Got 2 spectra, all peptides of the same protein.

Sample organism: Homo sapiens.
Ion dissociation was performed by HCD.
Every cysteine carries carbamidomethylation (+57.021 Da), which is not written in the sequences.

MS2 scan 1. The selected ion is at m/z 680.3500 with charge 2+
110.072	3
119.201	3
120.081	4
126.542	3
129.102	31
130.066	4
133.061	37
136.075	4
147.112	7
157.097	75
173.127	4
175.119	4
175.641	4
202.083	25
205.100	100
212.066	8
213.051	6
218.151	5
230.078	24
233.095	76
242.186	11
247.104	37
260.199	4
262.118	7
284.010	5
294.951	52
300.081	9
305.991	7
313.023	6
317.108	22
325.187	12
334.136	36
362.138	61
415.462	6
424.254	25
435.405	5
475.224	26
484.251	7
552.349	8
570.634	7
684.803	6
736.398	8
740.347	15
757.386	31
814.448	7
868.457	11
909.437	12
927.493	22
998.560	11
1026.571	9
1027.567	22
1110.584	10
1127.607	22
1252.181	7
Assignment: TMELKPLNVSNN [confident, 99%]
Peak annotations:
110.072	3	unassigned
119.201	3	unassigned
120.081	4	unassigned
126.542	3	unassigned
129.102	31	unassigned
130.066	4	unassigned
133.061	37	y1
136.075	4	unassigned
147.112	7	unassigned
157.097	75	unassigned
173.127	4	unassigned
175.119	4	unassigned
175.641	4	unassigned
202.083	25	internal-SN
205.100	100	a2
212.066	8	unassigned
213.051	6	unassigned
218.151	5	unassigned
230.078	24	y2-17
233.095	76	b2
242.186	11	internal-LK
247.104	37	y2
260.199	4	unassigned
262.118	7	unassigned
284.010	5	unassigned
294.951	52	unassigned
300.081	9	unassigned
305.991	7	unassigned
313.023	6	unassigned
317.108	22	y3-17
325.187	12	internal-PLN
334.136	36	y3
362.138	61	b3
415.462	6	unassigned
424.254	25	internal-PLNV
435.405	5	unassigned
475.224	26	b4
484.251	7	unassigned
552.349	8	unassigned
570.634	7	unassigned
684.803	6	unassigned
736.398	8	unassigned
740.347	15	unassigned
757.386	31	y7
814.448	7	unassigned
868.457	11	y8-17
909.437	12	unassigned
927.493	22	b8
998.560	11	y9
1026.571	9	b9
1027.567	22	unassigned
1110.584	10	y10-17
1127.607	22	y10
1252.181	7	unassigned

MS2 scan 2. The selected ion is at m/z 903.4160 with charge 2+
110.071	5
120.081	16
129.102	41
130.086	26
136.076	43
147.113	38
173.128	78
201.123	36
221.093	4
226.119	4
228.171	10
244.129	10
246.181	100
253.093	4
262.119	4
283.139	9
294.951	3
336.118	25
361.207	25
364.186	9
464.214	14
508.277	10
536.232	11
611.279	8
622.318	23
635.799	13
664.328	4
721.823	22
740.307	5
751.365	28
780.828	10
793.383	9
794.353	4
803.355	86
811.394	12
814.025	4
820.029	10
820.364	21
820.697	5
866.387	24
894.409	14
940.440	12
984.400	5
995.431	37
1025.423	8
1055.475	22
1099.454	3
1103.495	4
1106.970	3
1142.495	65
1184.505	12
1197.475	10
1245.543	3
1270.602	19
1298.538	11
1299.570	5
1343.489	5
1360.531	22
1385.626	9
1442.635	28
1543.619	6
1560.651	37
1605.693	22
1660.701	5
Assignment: SIYGDKFEDENFDVK [confident, 99%]
Peak annotations:
110.071	5	unassigned
120.081	16	imm F
129.102	41	y1-18
130.086	26	y1-17
136.076	43	imm Y
147.113	38	y1
173.128	78	a2
201.123	36	b2
221.093	4	internal-YG
226.119	4	unassigned
228.171	10	y2-18
244.129	10	internal-DK
246.181	100	y2
253.093	4	unassigned
262.119	4	internal-NF
283.139	9	unassigned
294.951	3	unassigned
336.118	25	internal-YGD
361.207	25	y3
364.186	9	b3
464.214	14	internal-YGDK
508.277	10	y4
536.232	11	b5
611.279	8	unassigned
622.318	23	y5
635.799	13	y10(2+)
664.328	4	b6
721.823	22	y12(2+)
740.307	5	unassigned
751.365	28	y6
780.828	10	b13(2+)
793.383	9	b7-18
794.353	4	y13-18(2+)
803.355	86	y13(2+)
811.394	12	b7
814.025	4	unassigned
820.029	10	unassigned
820.364	21	unassigned
820.697	5	unassigned
866.387	24	y7
894.409	14	parent-18(2+)
940.440	12	b8
984.400	5	unassigned
995.431	37	y8
1025.423	8	unassigned
1055.475	22	b9
1099.454	3	unassigned
1103.495	4	unassigned
1106.970	3	unassigned
1142.495	65	y9
1184.505	12	b10
1197.475	10	unassigned
1245.543	3	unassigned
1270.602	19	y10
1298.538	11	b11
1299.570	5	unassigned
1343.489	5	unassigned
1360.531	22	unassigned
1385.626	9	y11
1442.635	28	y12
1543.619	6	b13-17
1560.651	37	b13
1605.693	22	y13
1660.701	5	unassigned

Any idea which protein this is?
E3 SUMO-protein ligase RanBP2 (RANBP2, P49792).